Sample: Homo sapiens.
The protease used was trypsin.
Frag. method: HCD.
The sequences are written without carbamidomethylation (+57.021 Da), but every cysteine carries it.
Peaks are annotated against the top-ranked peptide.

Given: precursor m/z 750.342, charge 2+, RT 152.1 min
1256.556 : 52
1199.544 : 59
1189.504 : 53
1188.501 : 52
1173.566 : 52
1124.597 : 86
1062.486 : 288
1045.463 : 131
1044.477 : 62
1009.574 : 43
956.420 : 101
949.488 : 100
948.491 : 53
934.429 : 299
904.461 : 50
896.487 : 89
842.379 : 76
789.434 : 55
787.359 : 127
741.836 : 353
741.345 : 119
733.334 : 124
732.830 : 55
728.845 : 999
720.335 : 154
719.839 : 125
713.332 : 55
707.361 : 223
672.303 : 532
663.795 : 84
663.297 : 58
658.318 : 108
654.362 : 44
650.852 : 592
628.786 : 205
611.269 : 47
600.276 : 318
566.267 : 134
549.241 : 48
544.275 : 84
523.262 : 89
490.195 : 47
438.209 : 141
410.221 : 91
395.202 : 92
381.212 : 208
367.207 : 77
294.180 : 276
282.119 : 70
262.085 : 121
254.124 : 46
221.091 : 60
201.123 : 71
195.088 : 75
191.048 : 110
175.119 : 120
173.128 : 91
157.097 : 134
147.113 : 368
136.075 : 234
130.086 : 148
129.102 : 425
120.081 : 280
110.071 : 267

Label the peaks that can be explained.
y1 +K (147.113) | y2 +F (294.180) | y3 +S (381.212) | y4 +Y (544.275) | y5 +N (658.318) | y6 +E (787.359) | y7 +F (934.429) | y8 +Q (1062.486) | y9 +H (1199.544) | y9²⁺ (600.276) | y10 +G (1256.556) | y10²⁺ (628.786) | y11²⁺ +S (672.303) | b1 +[Carbamyl]-L (157.097) | b4 +SGH (438.209) | b5 +Q (566.267) | b6 +F (713.332) | b7 +E (842.379) | b8 +N (956.420) | y1-NH3 (130.086) | y8-H2O (1044.477) | y8-NH3 (1045.463) | y11-H2O²⁺ (663.297) | y11-NH3²⁺ (663.795) | b5-NH3 (549.241) | b10-H2O (1188.501) | a1 (129.102) | parent-H2O²⁺ (741.345) | parent-NH3²⁺ (741.836) | internal GH (195.088) | internal SGH (282.119) | H immonium (110.071) | F immonium (120.081) | Y immonium (136.075) | b10-H2O 13C (1189.504)

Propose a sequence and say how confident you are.
[Carbamyl]-LSGHQFENYSFK 0.90